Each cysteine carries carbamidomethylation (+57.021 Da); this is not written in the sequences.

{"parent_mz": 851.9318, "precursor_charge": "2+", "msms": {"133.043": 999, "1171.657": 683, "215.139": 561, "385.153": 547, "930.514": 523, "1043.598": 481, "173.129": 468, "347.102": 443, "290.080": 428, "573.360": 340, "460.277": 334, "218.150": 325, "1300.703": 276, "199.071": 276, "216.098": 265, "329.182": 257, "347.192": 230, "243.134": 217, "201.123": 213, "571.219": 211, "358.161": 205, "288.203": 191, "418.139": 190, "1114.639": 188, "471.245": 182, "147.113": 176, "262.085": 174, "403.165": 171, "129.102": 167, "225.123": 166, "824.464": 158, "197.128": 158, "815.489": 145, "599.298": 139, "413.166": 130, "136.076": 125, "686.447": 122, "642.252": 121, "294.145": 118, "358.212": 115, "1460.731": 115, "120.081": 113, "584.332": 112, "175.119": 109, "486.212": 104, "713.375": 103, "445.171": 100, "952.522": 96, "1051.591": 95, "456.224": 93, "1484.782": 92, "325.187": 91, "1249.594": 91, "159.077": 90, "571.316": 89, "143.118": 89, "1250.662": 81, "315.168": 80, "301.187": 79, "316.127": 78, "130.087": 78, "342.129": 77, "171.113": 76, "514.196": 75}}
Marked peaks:
y1-H2O 129.102
y1-NH3 130.087
C(cam) immonium 133.043
y1 147.113
y2-NH3 201.123
a2 215.139
y2 218.150
b2-H2O 225.123
b2 243.134
internal CE-CO 262.085
internal CE 290.080
y3-H2O 329.182
internal CEG 347.102
y3 347.192
internal IDE 358.161
b3-H2O 385.153
b3 403.165
internal CEGA 418.139
y4 460.277
internal IDEI 471.245
b4-H2O 514.196
b5-H2O 571.219
y5 573.360
b6-H2O 642.252
y6 686.447
y7 815.489
y8 930.514
y9 1043.598
y10 1114.639
y11 1171.657
y12 1300.703
y13 1460.731
Sequence: ELCEGAIDEILLEAK
How sure: confident
Chemical formula: C73H123N17O27S; Calculated mass: 1701.8495 Da; Precursor mass error: -0.3 ppm; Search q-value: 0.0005; Neutral mass: 1701.849 Da

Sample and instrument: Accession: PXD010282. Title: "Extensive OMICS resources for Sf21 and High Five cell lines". Species in the dataset: Spodoptera frugiperda and Trichoplusia ni. Recorded for this sample: strain: Sf21; material: cells; extract: tryptic peptides, high pH reversed-phase prefractionated; method: MaxQuant Andromeda peak list, HCD FTMS. Digestion: trypsin. Processing: isotope clusters collapsed and converted to charge 1; other peaks left as measured.